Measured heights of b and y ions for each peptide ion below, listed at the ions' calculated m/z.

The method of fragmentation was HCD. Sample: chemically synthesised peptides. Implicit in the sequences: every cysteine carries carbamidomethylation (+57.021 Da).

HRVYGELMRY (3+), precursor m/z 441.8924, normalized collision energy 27
147.587: 14 b_2 2+
182.081: 13 y_1
197.121: 12 b_3 2+
235.115: 4 y_3 2+
278.653: 36 b_4 2+
291.657: 13 y_4 2+
294.167: 15 b_2
307.164: 28 b_5 2+
338.182: 16 y_2
371.685: 87 b_6 2+
393.236: 14 b_3
428.227: 28 b_7 2+
469.223: 100 y_3
493.747: 3 b_8 2+
556.299: 11 b_4
571.798: 6 b_9 2+
582.307: 93 y_4
593.805: 54 y_9 2+
613.320: 23 b_5
711.349: 23 y_5
742.363: 55 b_6
768.371: 54 y_6
855.447: 12 b_7
931.434: 9 y_7
1030.503: 5 y_8

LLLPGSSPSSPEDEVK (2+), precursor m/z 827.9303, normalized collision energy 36
147.113: 14 y_1
227.175: 100 b_2
246.181: 14 y_2
340.259: 2 b_3
375.224: 8 y_3
490.251: 11 y_4
494.235: 8 y_9 2+
537.751: 3 y_10 2+
658.304: 29 y_13 2+
714.846: 3 y_14 2+
716.346: 62 y_6
803.378: 18 y_7
890.410: 13 y_8
987.463: 74 y_9
1074.495: 17 y_10
1161.527: 11 y_11
1218.548: 27 y_12
1315.601: 37 y_13
1428.685: 2 y_14

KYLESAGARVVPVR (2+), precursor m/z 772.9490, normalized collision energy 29
175.119: 100 y_1
292.166: 9 b_2
371.240: 21 y_3
405.250: 7 b_3
506.307: 58 y_10 2+
534.292: 7 b_4
569.377: 9 y_5
627.370: 10 y_12 2+
708.902: 30 y_13 2+
976.521: 11 b_9
1174.658: 25 b_11
1370.779: 49 b_13

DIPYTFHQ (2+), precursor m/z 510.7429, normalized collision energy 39
147.076: 43 y_1
229.118: 13 b_2
284.135: 100 y_2
396.687: 20 y_6 2+
431.204: 22 y_3
532.251: 42 y_4
695.315: 43 y_5
737.350: 2 b_6
792.367: 18 y_6

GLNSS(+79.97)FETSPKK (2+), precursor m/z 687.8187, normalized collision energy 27
147.113: 39 y_1
171.113: 63 b_2
275.208: 12 y_2
285.156: 49 b_3
372.188: 15 b_4
372.261: 100 y_3
459.293: 64 y_4
545.744: 9 y_9 2+
560.340: 58 y_5
602.766: 90 y_10 2+
659.308: 15 y_11 2+
689.383: 51 y_6
836.451: 72 y_7
1003.450: 43 y_8
1090.482: 50 y_9
1204.525: 40 y_10

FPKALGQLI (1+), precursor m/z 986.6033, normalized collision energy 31
245.128: 24 b_2
245.186: 6 y_2
373.223: 42 b_3
444.261: 88 b_4
557.345: 75 b_5
614.366: 43 b_6
742.425: 78 b_7
839.535: 28 y_8
855.509: 100 b_8

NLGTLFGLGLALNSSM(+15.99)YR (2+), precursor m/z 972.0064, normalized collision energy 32
175.119: 15 y_1
228.134: 97 b_2
285.156: 30 b_3
338.182: 16 y_2
386.203: 58 b_4
485.218: 7 y_3
499.287: 13 b_5
572.250: 13 y_4
620.821: 1 y_11 2+
646.356: 12 b_6
659.282: 22 y_5
703.377: 6 b_7
722.866: 2 y_13 2+
773.325: 41 y_6
816.461: 6 b_8
858.443: 2 y_16 2+
873.483: 4 b_9
886.409: 41 y_7
957.446: 64 y_8
986.567: 2 b_10
1057.604: 3 b_11
1070.530: 24 y_9
1127.551: 100 y_10
1240.635: 21 y_11
1297.657: 80 y_12
1444.725: 53 y_13
1557.809: 12 y_14
1658.857: 3 y_15
1715.879: 5 y_16